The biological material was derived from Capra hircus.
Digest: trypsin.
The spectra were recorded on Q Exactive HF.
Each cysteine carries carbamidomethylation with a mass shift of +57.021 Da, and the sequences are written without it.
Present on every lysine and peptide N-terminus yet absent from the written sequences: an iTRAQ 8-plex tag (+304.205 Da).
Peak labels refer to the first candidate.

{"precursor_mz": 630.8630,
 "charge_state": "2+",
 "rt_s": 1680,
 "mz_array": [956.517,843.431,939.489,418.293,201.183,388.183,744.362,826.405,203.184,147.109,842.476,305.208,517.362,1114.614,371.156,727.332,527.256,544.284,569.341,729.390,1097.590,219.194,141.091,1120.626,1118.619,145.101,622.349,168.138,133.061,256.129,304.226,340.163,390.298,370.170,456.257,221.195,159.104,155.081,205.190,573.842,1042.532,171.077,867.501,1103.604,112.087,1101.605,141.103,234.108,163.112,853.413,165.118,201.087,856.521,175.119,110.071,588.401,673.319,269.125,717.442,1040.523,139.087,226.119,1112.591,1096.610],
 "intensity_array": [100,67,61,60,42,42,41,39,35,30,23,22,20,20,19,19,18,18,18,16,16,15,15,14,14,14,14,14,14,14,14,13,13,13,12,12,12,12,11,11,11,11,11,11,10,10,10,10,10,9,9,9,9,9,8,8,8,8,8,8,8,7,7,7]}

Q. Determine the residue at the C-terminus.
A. N, asparagine.

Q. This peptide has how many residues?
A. A total of 9 residues.

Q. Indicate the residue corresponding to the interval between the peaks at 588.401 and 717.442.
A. The separation is 129.041, consistent with glutamate (E) at residue mass 129.043.

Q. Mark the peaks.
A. 133.061 = y1 +N, 234.108 = y2 +T, 388.183 = y4 +PG, 544.284 = y5 +R, 673.319 = y6 +E, 744.362 = y7 +A, 843.431 = y8 +V, 418.293 = b1 +I, 517.362 = b2 +V, 588.401 = b3 +A, 717.442 = b4 +E, 370.170 = y4-H2O, 371.156 = y4-NH3, 527.256 = y5-NH3, 727.332 = y7-NH3, 826.405 = y8-NH3, 856.521 = b5-NH3, 390.298 = a1, 622.349 = p-NH3++, 256.129 = internal PGT, 456.257 = internal VAER, 112.087 = immonium R-NH3

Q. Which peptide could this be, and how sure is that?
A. IVAERPGTN
Certainty: confident, 99%
Close rivals: none